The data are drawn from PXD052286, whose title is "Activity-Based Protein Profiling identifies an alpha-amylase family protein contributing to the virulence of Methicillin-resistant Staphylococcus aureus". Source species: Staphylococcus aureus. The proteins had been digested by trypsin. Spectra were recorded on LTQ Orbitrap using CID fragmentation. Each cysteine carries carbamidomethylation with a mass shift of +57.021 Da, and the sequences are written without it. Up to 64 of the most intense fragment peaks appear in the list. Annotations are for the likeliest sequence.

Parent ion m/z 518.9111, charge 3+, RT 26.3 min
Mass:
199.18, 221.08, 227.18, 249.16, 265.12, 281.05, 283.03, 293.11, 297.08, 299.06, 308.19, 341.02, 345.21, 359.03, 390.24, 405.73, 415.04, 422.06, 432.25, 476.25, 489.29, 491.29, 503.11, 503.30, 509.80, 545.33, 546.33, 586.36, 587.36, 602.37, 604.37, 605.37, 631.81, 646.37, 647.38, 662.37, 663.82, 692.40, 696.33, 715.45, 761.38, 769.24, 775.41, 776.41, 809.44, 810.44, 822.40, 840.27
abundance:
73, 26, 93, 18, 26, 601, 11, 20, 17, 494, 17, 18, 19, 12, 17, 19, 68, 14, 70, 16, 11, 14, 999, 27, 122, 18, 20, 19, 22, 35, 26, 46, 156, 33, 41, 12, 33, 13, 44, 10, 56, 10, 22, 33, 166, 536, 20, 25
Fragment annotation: 631.81 (y11²⁺) | 696.33 (y12²⁺) | 602.37 (y5) | 503.30 (y4) | 265.12 (a2) | 840.27 (b7) | 293.11 (b2) | 769.24 (b6) | 715.45 (y6)
Suggested sequence: YEDDDMAIVMKPK
Match probability: 0.90
Calculated monoisotopic mass: 1553.7106 Da
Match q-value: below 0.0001
Order not shown by the fragments: D3-M6, M10-K13